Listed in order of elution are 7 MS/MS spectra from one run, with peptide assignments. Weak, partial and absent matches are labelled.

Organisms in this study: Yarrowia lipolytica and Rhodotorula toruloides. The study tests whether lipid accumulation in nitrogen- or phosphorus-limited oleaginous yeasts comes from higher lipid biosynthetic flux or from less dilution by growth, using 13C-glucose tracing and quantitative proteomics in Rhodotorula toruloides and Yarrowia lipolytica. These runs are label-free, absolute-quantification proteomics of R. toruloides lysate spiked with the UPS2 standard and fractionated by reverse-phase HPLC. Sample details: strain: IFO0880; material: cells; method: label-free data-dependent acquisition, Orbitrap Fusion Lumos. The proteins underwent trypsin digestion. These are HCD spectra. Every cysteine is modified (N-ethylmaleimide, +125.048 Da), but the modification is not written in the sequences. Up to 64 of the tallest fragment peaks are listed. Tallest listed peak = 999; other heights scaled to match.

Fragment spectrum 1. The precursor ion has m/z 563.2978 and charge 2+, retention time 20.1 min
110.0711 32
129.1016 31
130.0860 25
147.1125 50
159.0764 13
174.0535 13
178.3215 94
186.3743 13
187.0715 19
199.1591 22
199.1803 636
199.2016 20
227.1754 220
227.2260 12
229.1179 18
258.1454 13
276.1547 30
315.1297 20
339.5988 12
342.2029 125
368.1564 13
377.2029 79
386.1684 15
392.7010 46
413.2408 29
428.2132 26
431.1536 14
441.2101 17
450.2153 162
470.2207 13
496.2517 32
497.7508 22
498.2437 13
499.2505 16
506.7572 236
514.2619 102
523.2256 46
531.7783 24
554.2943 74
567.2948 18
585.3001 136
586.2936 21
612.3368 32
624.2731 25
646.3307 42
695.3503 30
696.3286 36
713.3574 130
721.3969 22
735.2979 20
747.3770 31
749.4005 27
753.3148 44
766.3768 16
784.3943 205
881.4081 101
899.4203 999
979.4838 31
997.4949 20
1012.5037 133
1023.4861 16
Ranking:
1. LLDAQAHTEK: high, 99%
Identified fragments: 110.07 (H immonium); 129.10 (y1-H2O); 130.09 (y1-NH3); 147.11 (y1); 159.08 (int(DA-CO)); 187.07 (int(DA)); 199.18 (a2); 227.18 (b2); 229.12 (int(LD)); 258.15 (y2-H2O); 276.15 (y2); 315.13 (int(DAQ)); 342.20 (b3); 368.16 (int(HTE)); 377.20 (y3); 386.17 (int(DAQA)); 392.70 (y7++); 413.24 (b4); 428.21 (int(LDAQ)); 441.21 (y8-H2O++); 450.22 (y8++); 496.25 (y4-H2O); 497.75 (y9-H2O++); 498.24 (y9-NH3++); 506.76 (y9++); 514.26 (y4); 554.29 (p-H2O++); 567.29 (y5-H2O); 585.30 (y5); 612.34 (b6); 695.35 (y6-H2O); 696.33 (y6-NH3); 713.36 (y6); 721.40 (a7); 749.40 (b7); 766.38 (y7-H2O); 784.39 (y7); 881.41 (y8-H2O); 899.42 (y8); 979.48 (b9); 1012.50 (y9)

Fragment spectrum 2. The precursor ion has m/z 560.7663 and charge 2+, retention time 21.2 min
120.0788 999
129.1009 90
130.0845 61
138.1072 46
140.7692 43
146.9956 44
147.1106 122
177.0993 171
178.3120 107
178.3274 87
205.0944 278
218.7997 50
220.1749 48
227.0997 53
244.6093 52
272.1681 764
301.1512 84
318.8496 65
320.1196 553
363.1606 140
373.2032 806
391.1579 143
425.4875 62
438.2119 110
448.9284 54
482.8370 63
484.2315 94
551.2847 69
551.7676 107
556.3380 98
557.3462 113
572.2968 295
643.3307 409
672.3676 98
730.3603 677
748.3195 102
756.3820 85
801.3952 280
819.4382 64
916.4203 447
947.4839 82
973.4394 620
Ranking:
1. FGN[+0.9840]ASAAQPEK: high, 99%
Identified fragments: 120.08 (F immonium); 129.10 (y1-H2O); 130.08 (y1-NH3); 147.11 (y1); 177.10 (a2); 205.09 (b2); 227.10 (int(PE)); 320.12 (b3); 363.16 (a4); 373.20 (y3); 391.16 (b4); 484.23 (y4-NH3); 572.30 (y5); 643.33 (y6); 730.36 (y7); 748.32 (b8); 801.40 (y8); 916.42 (y9); 973.44 (y10)

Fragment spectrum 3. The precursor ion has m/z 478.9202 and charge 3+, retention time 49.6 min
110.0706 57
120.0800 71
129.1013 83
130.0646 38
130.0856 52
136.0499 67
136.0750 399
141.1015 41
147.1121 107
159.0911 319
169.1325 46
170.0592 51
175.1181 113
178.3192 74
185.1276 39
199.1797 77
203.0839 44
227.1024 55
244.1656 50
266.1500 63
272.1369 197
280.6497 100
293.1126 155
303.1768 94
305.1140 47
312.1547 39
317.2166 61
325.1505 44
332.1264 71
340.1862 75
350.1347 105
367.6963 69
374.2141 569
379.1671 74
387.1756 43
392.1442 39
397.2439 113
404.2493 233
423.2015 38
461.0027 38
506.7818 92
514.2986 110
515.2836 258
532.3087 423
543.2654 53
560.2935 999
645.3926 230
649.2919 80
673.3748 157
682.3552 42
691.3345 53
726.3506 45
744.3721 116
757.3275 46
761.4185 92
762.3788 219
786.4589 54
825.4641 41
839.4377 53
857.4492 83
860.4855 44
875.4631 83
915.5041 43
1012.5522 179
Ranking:
1. APTH[+15.9949]PELLWAQR: medium, 65%
2. AP[+15.9949]THPELLWAQR: very low, 10%
3. other: very low, 25%
Identified fragments under the best match: 110.07 (H immonium); 141.10 (a2); 159.09 (W immonium); 175.12 (y1); 227.10 (int(PE)); 272.14 (y4-NH3++); 280.65 (y4++); 303.18 (y2); 325.15 (b6++); 340.19 (int(PEL)); 374.21 (y3); 423.20 (b4); 506.78 (y8++); 543.27 (y4-NH3); 560.29 (y4); 649.29 (b6); 673.37 (y5); 682.36 (y11++); 691.33 (int(PTH[+15.9949]PEL)); 744.37 (b7-H2O); 762.38 (b7); 786.46 (y6); 857.45 (b8-H2O); 875.46 (b8); 915.50 (y7); 1012.55 (y8)

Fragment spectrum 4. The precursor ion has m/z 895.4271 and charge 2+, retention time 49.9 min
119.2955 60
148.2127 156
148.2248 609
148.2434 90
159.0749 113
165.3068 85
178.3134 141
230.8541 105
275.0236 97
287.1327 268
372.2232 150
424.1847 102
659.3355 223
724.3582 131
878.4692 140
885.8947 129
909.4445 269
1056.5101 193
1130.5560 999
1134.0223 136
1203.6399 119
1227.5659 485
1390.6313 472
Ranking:
1. SAAGIYGNFGQANYSAAK: fairly high, 90%
Identified fragments: 159.07 (b2); 287.13 (b4); 724.36 (y7); 909.44 (y9); 1056.51 (y10); 1227.57 (y12); 1390.63 (y13)

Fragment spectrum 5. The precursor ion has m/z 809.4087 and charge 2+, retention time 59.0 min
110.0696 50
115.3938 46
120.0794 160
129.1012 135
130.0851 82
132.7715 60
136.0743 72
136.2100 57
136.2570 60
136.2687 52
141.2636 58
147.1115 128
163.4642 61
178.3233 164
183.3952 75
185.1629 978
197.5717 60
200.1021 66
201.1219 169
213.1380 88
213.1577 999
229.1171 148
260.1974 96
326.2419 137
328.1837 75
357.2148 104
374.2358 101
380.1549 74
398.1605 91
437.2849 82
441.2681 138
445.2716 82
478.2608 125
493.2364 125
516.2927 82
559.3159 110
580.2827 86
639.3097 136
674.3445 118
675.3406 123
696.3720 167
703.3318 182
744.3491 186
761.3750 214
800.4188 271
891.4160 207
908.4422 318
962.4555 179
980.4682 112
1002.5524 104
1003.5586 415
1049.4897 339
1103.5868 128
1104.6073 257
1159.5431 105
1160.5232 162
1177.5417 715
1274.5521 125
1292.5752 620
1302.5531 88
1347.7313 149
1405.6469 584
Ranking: unassigned

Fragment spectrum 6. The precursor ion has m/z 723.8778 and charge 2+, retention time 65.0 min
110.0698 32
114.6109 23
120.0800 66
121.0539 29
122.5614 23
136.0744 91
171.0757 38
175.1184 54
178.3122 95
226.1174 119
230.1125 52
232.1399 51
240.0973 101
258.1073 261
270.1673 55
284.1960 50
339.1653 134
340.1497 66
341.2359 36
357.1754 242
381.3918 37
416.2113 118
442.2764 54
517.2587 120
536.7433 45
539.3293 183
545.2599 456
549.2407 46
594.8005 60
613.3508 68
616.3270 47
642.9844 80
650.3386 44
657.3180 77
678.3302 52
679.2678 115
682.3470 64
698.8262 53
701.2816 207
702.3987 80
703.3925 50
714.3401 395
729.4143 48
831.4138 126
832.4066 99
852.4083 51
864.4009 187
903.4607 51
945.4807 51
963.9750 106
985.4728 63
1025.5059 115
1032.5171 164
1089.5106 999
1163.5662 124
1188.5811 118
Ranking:
1. LGLMSSELVTPDGK: fairly high, 90%
Identified fragments: 284.20 (b3); 416.21 (y4); 517.26 (y5); 616.33 (y6); 729.41 (y7); 831.41 (b8); 945.48 (y9); 1032.52 (y10); 1163.57 (y11)

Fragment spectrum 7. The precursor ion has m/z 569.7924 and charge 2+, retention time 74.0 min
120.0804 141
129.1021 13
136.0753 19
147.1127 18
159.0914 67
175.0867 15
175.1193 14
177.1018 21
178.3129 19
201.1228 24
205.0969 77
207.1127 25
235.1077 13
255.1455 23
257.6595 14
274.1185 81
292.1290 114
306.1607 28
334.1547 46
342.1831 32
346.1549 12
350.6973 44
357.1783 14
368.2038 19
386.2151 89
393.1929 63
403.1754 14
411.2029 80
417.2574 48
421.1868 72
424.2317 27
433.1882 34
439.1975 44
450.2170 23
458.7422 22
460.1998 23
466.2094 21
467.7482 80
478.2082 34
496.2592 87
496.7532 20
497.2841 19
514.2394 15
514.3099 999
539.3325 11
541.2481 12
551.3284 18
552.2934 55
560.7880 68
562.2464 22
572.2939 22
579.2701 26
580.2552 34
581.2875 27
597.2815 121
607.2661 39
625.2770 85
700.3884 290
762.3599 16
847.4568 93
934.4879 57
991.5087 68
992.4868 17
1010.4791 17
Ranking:
1. FGSFWPGGRK: high, 99%
Identified fragments: 120.08 (F immonium); 129.10 (y1-H2O); 147.11 (y1); 159.09 (W immonium); 177.10 (a2); 205.10 (b2); 207.11 (int(SF-CO)); 235.11 (int(SF)); 257.66 (y5++); 274.12 (b3-H2O); 292.13 (b3); 306.16 (int(FW-CO)); 334.15 (int(FW)); 342.18 (y6-NH3++); 350.70 (y6++); 368.20 (int(PGGR)); 411.20 (a4); 417.26 (y4); 421.19 (b4-H2O); 424.23 (y7++); 439.20 (b4); 458.74 (y8-H2O++); 467.75 (y8++); 478.21 (int(GSFW)); 496.26 (y9++); 497.28 (y5-NH3); 514.31 (y5); 560.79 (p-H2O++); 597.28 (a5); 607.27 (b5-H2O); 625.28 (b5); 700.39 (y6); 847.46 (y7); 934.49 (y8); 991.51 (y9)